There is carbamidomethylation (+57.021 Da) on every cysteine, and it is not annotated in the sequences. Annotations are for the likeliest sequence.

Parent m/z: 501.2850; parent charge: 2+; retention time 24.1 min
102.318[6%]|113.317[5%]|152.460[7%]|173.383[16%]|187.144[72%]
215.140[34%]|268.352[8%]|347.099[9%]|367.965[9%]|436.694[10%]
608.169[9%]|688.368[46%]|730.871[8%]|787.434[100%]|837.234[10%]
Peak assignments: y7 = 787.43; a2 = 187.14; y6 = 688.37; b2 = 215.14
Putative IDs: {"TLVNDLQAK": "90%"}
PTMs: none | Chemical formula: C43H76N12O15 | Precursor error: +0.1 ppm | Intensity explained: 72% | Bonds covered: 2 of 8 | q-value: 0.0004 | Observed mass: 1000.555 Da

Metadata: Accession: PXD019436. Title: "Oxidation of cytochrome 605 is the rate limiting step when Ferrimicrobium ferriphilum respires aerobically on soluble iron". Taxon: Ferrimicrobium acidiphilum DSM 19497. Sample details: strain: DSM 19497; material: cells. Peptides were produced with trypsin as the protease. Run on Orbitrap Fusion, fragmented with HCD.